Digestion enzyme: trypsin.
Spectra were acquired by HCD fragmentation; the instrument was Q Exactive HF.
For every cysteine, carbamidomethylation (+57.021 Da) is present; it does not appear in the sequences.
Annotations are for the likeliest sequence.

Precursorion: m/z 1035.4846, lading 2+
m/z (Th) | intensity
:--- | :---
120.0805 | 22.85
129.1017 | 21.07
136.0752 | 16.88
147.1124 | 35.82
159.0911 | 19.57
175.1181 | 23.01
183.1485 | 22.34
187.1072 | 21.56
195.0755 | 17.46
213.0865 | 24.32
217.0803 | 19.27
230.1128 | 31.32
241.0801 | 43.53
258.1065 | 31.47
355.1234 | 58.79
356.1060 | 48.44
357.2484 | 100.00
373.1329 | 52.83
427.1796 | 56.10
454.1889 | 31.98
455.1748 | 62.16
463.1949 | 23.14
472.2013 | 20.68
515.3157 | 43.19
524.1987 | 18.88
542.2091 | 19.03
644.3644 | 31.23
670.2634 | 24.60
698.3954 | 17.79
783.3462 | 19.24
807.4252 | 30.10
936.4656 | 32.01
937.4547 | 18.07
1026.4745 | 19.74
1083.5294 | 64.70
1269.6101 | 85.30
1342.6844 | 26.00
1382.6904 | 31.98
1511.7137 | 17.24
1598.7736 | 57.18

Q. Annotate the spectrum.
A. 120.08 is immonium F; 129.10 is y1-H2O; 136.08 is immonium Y; 147.11 is y1; 159.09 is immonium W; 187.11 is internal VS; 217.08 is internal SE; 230.11 is a2; 241.08 is b2-NH3; 258.11 is b2; 355.12 is b3-H2O; 356.11 is b3-NH3; 357.25 is y3; 373.13 is b3; 454.19 is b4-H2O; 455.17 is b4-NH3; 463.19 is internal WFE; 472.20 is b4; 515.32 is y5; 542.21 is b5-NH3; 644.36 is y6; 670.26 is b6-H2O; 783.35 is b7-H2O; 807.43 is y7; 936.47 is y8; 1026.47 is precursor-H2O++; 1083.53 is y9; 1269.61 is y10; 1382.69 is y11; 1598.77 is y13

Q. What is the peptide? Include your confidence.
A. QEDVSEIWFEYEGTPLK
Probability correct: 0.99
Next best: none found

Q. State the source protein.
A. Autophagy protein 5 (Atg5, Q99J83), residues 62 to 78.